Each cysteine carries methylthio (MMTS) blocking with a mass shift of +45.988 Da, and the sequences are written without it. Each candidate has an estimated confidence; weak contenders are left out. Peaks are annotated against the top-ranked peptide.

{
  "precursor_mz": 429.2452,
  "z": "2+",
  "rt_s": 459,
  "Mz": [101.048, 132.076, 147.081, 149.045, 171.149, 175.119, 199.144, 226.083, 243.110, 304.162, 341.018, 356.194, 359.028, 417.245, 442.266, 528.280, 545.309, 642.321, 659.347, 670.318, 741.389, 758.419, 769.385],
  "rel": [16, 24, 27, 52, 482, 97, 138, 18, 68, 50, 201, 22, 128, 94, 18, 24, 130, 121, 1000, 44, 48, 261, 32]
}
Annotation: {"659.347": "y5", "171.149": "a2", "758.419": "y6", "199.144": "b2", "545.309": "y4", "642.321": "y5-NH3", "175.119": "y1", "417.245": "y3", "243.110": "int NQ", "304.162": "y2", "741.389": "y6-NH3", "528.280": "y4-NH3", "356.194": "int NQL"}
Potential peptides:
1. VVNQLER (confidence 0.99)
Calculated mass: 856.4767 Da
Mass error: -1.0 ppm
Bond coverage: 6 of 6
Measured neutral mass: 856.476 Da

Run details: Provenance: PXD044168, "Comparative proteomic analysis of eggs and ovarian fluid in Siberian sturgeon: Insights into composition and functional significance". The sample was sourced from Acipenser baerii. Enzymatic digestion was performed using trypsin. Instrument used: Orbitrap Exploris 480.